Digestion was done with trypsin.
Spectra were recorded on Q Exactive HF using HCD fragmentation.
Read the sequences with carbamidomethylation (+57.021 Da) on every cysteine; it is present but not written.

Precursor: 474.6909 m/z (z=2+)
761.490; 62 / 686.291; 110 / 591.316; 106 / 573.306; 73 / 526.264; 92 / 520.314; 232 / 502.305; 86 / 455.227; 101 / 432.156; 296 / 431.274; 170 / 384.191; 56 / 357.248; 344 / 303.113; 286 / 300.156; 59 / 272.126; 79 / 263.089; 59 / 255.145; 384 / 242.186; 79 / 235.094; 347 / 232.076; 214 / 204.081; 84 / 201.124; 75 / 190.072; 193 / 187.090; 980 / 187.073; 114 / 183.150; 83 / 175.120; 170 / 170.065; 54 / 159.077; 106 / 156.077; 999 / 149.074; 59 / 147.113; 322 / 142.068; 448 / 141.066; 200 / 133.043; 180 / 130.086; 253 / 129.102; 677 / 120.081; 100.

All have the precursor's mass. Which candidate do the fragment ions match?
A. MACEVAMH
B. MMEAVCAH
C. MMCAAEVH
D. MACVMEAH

Option C.

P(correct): 0.99
Peak annotations:
ion	m/z
y1	156.08
y2	255.15
y3	384.19
y4	455.23
y5	526.26
y6	686.29
b2	263.09
a2	235.09
int. AAE	272.13
int. AEV	300.16
int. CAA	303.11
int. CAAE	432.16
imm(C(cam))	133.04